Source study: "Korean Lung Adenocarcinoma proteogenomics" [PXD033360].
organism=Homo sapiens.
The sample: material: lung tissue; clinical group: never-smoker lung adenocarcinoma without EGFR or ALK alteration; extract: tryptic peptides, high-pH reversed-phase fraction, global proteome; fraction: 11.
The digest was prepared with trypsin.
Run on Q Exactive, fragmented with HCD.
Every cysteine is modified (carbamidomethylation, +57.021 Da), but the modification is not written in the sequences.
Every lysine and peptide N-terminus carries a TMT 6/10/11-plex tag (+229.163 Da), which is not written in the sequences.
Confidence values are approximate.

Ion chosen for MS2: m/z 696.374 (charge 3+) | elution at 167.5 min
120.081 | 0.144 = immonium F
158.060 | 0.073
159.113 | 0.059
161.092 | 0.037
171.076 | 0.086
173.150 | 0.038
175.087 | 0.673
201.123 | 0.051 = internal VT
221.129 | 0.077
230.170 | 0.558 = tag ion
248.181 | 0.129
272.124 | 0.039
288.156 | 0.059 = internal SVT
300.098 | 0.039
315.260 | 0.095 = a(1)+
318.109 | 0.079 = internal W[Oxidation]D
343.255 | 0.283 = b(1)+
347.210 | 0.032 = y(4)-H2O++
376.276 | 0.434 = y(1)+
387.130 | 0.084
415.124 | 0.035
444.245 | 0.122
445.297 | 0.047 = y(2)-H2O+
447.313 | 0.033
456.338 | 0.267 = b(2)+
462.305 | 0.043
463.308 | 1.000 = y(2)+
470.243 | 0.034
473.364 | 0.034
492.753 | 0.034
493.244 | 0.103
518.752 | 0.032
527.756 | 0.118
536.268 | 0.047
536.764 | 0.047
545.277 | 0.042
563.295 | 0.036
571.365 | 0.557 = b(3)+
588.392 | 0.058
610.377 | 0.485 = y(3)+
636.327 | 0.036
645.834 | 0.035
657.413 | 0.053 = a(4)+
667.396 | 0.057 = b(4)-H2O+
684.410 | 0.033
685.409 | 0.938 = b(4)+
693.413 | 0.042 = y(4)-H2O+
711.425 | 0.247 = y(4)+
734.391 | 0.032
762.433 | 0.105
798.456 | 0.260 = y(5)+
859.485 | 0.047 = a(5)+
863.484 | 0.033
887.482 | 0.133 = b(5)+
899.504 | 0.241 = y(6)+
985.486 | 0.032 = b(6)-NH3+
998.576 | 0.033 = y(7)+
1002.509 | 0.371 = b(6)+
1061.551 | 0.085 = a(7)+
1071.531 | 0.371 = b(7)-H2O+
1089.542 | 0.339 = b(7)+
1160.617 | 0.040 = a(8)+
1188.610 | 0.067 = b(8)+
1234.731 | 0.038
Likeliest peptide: LLDNW[Oxidation]DSVTSTFSK (good, 90%)
Elemental formula: C88[13C]8H149N19[15N]2O30
Share of listed intensity explained: 75%
Cleavages seen: 13 of 13
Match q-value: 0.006
Neutral mass: 2086.100 Da
Residues the ladder does not order: none